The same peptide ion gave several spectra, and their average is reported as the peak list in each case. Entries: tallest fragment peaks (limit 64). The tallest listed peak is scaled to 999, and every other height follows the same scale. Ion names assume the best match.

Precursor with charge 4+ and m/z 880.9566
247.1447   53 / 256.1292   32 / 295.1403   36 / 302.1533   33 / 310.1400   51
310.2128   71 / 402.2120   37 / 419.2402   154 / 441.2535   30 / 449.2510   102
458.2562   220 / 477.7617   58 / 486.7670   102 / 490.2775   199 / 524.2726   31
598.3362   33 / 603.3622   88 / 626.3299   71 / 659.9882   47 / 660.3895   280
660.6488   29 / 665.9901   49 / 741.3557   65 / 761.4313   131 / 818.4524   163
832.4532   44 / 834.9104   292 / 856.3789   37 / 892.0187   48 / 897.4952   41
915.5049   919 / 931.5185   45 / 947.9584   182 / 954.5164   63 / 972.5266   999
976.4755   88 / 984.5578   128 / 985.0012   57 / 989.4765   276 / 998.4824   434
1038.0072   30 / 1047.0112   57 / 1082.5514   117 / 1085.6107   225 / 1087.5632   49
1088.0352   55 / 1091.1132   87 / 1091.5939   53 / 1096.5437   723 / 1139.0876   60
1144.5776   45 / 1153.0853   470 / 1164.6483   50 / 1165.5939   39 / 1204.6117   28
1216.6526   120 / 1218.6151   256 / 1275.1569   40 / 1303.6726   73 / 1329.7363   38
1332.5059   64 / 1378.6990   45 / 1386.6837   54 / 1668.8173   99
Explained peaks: 419.24 is y3 | 490.28 is y4 | 603.36 is y5 | 660.39 is y6 | 761.43 is y7 | 818.45 is y8 | 915.50 is y9 | 458.26 is y9++ | 972.53 is y10 | 486.77 is y10++ | 1085.61 is y11 | 1216.65 is y12 | 1329.74 is y13 | 247.14 is b2 | 626.33 is b5 | 741.36 is b6 | 856.38 is b7 | 1386.68 is b11 | 1668.82 is b14 | 834.91 is b14++ | 947.96 is b16++ | 998.48 is b17++ | 665.99 is b17+++ | 1047.01 is b18++ | 1096.54 is b19++ | 1153.09 is b20++ | 1218.62 is b21++ | 1275.16 is b22++ | 402.21 is y3-NH3 | 897.50 is y9-H2O | 449.25 is y9-H2O++ | 477.76 is y10-H2O++ | 989.48 is b17-H2O++ | 1038.01 is b18-H2O++ | 1088.04 is b19-NH3++ | 1144.58 is b20-NH3++ | 598.34 is a5 | 256.13 is int(PGT) | 302.15 is int(MIG) | 310.21 is int(PVI) | 441.25 is int(PVIM) | 524.27 is int(PETPV)
Rank 1: VFIEHN[Deamidated]DNFRLPANPETPVIMIGPGTGIAPFR [0.95]
Theoretical neutral mass: 3519.7973 Da | Explained intensity: 85% | Order not fixed by the main ion series: V1-F2, I3-H5, N8-L11, P12-N14, P15-E16, P30-R32

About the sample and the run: Sample from Escherichia coli. Precursors were fragmented using HCD.